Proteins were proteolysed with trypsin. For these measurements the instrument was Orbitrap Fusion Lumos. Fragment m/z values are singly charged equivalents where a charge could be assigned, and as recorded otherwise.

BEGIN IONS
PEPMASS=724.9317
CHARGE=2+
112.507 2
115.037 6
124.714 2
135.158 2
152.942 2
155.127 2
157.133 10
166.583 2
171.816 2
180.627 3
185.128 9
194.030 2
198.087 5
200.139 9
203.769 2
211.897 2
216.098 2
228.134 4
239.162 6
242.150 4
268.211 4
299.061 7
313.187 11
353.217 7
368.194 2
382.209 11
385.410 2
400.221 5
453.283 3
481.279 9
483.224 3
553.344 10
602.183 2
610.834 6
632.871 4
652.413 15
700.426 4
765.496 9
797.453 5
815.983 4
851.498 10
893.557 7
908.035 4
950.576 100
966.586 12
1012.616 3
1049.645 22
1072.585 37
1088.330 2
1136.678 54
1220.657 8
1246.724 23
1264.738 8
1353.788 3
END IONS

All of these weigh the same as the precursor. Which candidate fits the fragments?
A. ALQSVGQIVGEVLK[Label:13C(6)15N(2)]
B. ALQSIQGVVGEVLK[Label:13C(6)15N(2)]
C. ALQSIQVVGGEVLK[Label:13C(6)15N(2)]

The answer is ALQSVGQIVGEVLK[Label:13C(6)15N(2)], option A.

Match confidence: 99%
Matched peaks: 155.127 [y1], 157.133 [a2], 185.128 [b2], 198.087 [internal-QS-H2O], 216.098 [internal-QS], 242.150 [internal-LQ], 268.211 [y2], 313.187 [b3], 382.209 [b4-H2O], 400.221 [b4], 481.279 [b5-H2O], 553.344 [y5], 632.871 [y12^2+], 652.413 [y6], 765.496 [y7], 797.453 [b8], 893.557 [y8], 950.576 [y9], 1049.645 [y10], 1136.678 [y11], 1246.724 [y12-H2O], 1264.738 [y12]